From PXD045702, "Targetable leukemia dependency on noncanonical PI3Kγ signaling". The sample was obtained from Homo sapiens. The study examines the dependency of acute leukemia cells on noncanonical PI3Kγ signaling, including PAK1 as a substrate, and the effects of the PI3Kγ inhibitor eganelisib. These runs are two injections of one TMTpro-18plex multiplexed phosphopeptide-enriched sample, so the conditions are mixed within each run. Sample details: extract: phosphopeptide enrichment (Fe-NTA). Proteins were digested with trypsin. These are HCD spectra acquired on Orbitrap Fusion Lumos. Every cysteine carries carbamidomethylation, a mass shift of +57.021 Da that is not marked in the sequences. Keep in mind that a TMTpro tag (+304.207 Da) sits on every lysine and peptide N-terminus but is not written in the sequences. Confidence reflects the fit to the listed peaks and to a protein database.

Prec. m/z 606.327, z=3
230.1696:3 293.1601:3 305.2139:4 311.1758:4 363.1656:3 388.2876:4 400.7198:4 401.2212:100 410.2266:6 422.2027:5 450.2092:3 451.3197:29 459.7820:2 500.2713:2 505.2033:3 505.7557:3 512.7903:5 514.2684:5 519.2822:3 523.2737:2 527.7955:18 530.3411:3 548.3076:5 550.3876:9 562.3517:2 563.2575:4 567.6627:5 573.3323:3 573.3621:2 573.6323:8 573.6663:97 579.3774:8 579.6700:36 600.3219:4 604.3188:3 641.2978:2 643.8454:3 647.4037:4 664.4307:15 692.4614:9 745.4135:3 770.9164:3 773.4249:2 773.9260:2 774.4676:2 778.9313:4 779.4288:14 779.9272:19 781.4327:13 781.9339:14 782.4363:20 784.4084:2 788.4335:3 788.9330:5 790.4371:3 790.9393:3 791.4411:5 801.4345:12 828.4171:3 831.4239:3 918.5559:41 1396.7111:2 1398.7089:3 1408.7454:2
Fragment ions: y1+ +K (451.3197), y2+ +Q (579.3774), y3+ +I (692.4614), y5+ +PE (918.5559), y5++ (459.7820), b2++ +RC (311.1758), b4++ +PT[Phospho] (450.2092), b6++ +PE (563.2575), y2-NH3+ (562.3517), b2-NH3+ (604.3188), b4-H3PO4+ (801.4345), b4-H3PO4++ (401.2212), b6-H3PO4++ (514.2684), prec-H3PO4+++ (573.6663), prec-H2O+++ (600.3219), cleaved tag (305.2139)
Best candidate: RCPT[Phospho]PEIQK, firm
Modifications: phosphorylation on T4; Chemical formula: C63[13C]14H132N17[15N]4O24PS; Monoisotopic mass: 1815.9564 Da; Backbone bonds with an ion: 5 of 8; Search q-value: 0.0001; Protein's organism: Homo sapiens; Order not fixed by the main ion series: R1-C2, P3-T4, P5-E6